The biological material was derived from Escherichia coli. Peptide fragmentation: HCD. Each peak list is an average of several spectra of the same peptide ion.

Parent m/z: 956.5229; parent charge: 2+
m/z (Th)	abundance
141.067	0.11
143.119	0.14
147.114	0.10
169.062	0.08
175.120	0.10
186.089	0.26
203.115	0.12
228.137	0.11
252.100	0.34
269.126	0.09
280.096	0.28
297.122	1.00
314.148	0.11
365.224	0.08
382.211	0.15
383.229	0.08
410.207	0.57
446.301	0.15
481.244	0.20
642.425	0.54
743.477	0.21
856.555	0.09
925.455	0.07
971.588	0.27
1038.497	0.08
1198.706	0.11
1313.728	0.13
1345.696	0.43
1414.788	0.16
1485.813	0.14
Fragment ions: 147.114: y1 +K; 446.301: y4 +SVI; 642.425: y6 +PV; 743.477: y7 +T; 856.555: y8 +I; 971.588: y9 +D; 1198.706: y11 +NI; 1313.728: y12 +D; 1414.788: y13 +T; 1485.813: y14 +A; 186.089: b1 +(+57.02)-Q; 314.148: b2 +Q; 297.122: b2-17; 410.207: b3-17; 481.244: b4-17; 1038.497: b9-18; 228.137: internal NI; 383.229: internal PVSV
Rank 1: (+57.02)-QQLATDNIDITPVSVIK
Posterior probability: 99%
Competing matches: none
Mods: carbamidomethylation on the N-terminus | Explained intensity: 68% | Bond coverage: 12 of 16 | Protein match: Ribokinase (rbsK, P0A9J6) | Protein's organism: Escherichia coli